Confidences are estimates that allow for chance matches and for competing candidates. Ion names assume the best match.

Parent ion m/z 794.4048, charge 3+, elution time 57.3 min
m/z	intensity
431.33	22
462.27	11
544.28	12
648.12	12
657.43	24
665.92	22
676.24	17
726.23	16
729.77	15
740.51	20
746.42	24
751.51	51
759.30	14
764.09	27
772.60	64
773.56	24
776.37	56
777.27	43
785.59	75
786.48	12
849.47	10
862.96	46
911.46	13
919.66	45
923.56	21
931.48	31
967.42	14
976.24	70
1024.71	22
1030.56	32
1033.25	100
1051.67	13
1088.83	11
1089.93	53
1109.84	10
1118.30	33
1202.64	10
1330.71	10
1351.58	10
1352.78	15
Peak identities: 431.33 is y(4), 657.43 is y(6), 786.48 is y(7), 923.56 is y(8), 462.27 is y(8)^2, 1051.67 is y(9), 648.12 is y(11)^2, 676.24 is y(12)^2, 726.23 is y(13)^2, 746.42 is b(7), 931.48 is b(9), 1030.56 is b(10), 1330.71 is b(13), 665.92 is b(13)^2, 729.77 is b(14)^2, 862.96 is b(16)^2, 919.66 is b(17)^2, 976.24 is b(18)^2, 1033.25 is b(19)^2, 1089.93 is b(20)^2, 1118.30 is b(21)^2, 544.28 is b(11)^2 or y(5)
Peptide: SAC(+57.02)RASIGQVGNEQHELINIGK
Certainty: firm
Modifications: carbamidomethylation on C3
Bonds covered: 13 of 21
Source protein: Large ribosomal subunit protein uL2 (rplB, P42919)

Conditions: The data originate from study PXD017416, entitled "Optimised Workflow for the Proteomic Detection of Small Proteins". Material from Bacillus subtilis subsp. subtilis str. 168 was analysed. Sample details: strain: 168 trp+; material: cells; extract: Lys-C digest; method: LTQ Orbitrap Elite, CID. The experiment used CID for fragmentation. Low-resolution MS/MS; allow 0.5 m/z on fragment masses.